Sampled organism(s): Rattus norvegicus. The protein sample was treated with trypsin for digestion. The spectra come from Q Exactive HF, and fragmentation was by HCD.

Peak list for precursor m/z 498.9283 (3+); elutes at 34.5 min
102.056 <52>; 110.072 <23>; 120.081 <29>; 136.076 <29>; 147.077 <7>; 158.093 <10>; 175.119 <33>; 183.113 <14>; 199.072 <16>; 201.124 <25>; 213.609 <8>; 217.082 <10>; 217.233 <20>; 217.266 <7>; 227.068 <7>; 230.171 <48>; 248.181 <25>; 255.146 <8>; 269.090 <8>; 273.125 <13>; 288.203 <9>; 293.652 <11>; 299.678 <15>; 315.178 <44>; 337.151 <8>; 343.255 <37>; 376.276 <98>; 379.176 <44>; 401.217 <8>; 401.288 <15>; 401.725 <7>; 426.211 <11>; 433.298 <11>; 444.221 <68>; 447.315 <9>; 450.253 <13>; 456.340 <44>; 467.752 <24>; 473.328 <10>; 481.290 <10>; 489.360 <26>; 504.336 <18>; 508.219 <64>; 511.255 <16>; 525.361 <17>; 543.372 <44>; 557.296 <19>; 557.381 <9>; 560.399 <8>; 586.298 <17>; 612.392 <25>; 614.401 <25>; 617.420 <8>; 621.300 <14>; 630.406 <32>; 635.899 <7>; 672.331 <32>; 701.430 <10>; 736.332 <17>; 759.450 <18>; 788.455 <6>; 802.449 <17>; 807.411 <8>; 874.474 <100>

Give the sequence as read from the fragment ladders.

For precursor m/z 498.9283 and charge 3+: neutral mass 1493.763 Da.

The y series goes from the C-terminus, and its starting value is water plus a proton (19.018):
y1 175.119: +156.101 = R
y3 379.176: +204.057 = maybe G + M(+15.99); order not shown
y4 508.219: +129.043 = E
y5 621.300: +113.081 = L/I
y6 736.332: +115.032 = D
Beyond the last y ion, up to the whole peptide (MH+): 758.44 = unidentified residues

The b ions, taken from the N-terminus, build up from a proton (1.007):
b1 343.255: +342.248 = L/I with the terminal +229.16
b2 456.340: +113.085 = L/I
b3 543.372: +87.032 = S
b4 630.406: +87.034 = S
b5 759.450: +129.044 = E
b6 874.474: +115.024 = D

From these steps alone: (+229.16)-LLSSEDLE[204.057]R. Each L may be isoleucine.

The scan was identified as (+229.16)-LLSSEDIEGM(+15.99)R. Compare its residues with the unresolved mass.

Gap 204.057 -> GM(+15.99) (204.057)
Whole peptide: calculated 1493.760 Da, measured 1493.763.

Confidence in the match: high, 99%
What each peak is: {"E immonium": 102.056, "y1-NH3": 158.093, "y1": 175.119, "whole tag": 230.171, "y3-CH4SO": 315.178, "b1": 343.255, "y3": 379.176, "y4-CH4SO": 444.221, "b2": 456.340, "y4": 508.219, "b3-H2O": 525.361, "b3": 543.372, "b4-H2O": 612.392, "y5": 621.300, "b4": 630.406, "y6-CH4SO": 672.331, "y6": 736.332, "b5": 759.450, "b6": 874.474}